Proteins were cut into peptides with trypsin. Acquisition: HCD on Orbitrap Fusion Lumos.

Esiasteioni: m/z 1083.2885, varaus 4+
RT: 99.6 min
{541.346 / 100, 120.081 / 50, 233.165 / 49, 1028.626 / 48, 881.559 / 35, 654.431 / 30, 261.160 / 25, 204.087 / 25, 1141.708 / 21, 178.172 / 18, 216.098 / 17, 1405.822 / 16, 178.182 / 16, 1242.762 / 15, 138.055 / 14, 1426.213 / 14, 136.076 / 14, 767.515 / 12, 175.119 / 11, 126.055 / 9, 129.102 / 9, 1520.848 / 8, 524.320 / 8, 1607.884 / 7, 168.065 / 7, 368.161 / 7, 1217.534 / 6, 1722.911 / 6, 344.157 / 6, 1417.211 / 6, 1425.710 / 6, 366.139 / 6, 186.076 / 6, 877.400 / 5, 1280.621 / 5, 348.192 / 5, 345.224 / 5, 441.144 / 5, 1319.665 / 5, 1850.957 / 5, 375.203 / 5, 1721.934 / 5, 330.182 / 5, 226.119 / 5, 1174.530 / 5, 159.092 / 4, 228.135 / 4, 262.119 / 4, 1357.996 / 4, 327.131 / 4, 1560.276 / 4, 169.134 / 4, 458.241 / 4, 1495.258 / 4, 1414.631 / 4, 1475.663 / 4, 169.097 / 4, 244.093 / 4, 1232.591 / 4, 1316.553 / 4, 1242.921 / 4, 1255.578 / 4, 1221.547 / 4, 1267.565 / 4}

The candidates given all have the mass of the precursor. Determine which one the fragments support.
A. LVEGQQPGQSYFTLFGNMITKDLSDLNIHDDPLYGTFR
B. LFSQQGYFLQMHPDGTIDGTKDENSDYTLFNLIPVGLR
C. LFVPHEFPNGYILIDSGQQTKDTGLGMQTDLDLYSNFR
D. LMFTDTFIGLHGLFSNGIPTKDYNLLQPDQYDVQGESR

Option: B; peptide: LFSQQGYFLQMHPDGTIDGTKDENSDYTLFNLIPVGLR. Matched b and y ions stand at 2 for A, 18 for B, 2 for C and 1 for D.

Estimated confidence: firm
Peak assignments:
y5	541.35
imm F	120.08
a2	233.17
y9	1028.63
y8	881.56
y6	654.43
b2	261.16
y10	1141.71
internal-SQ	216.10
y12	1405.82
y11	1242.76
y26²⁺+i	1426.21
imm Y	136.08
y7	767.52
y1	175.12
y13	1520.85
y5-NH3	524.32
y14	1607.88
internal-GYF	368.16
internal-SQQ	344.16
y26-NH3²⁺	1417.21
y26²⁺	1425.71
b3	348.19
y3	345.22
y24²⁺	1319.67
y16	1850.96
internal-LFN	375.20
y15	1721.93
b3-H2O	330.18
internal-NL	228.14
internal-FN	262.12
b4-H2O	458.24
internal-EN	244.09